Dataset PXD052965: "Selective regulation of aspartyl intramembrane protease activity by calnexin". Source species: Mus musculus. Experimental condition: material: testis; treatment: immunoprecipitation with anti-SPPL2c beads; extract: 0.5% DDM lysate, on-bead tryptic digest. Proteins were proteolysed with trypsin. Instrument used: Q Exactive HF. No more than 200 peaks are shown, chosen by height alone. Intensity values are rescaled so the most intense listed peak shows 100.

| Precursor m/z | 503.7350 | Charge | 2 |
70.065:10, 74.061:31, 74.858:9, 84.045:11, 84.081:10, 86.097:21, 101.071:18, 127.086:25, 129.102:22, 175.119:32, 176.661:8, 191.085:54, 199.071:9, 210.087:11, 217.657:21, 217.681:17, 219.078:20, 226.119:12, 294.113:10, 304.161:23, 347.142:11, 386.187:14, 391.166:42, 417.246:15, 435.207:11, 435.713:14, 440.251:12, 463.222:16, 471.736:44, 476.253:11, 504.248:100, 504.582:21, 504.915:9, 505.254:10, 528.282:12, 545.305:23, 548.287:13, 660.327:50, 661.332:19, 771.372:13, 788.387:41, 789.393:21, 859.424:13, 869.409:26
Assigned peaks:
175.119  y1 +R
304.161  y2 +E
417.246  y3 +L
545.305  y4 +Q
660.327  y5 +D
788.387  y6 +Q
859.424  y7 +A
219.078  b2 +M(ox)A
347.142  b3 +Q
528.282  y4-NH3
771.372  y6-NH3
386.187  y6-NH3++
191.085  a2
471.736  precursor-CH4SO++
84.045  Imm-E-H2O
86.097  Imm-L/I
101.071  Imm-Q
661.332  y5 M+1
789.393  y6 M+1
Proposed sequence: M(ox)AQDQLER, confident, 99%
Modified residues: oxidation on M1; Elemental formula: C39H67N13O16S; Calculated mass: 1005.4549 Da; Precursor error: +0.5 ppm; Organism: Mus musculus; Observed mass: 1005.455 Da; Order not fixed by the main ion series: none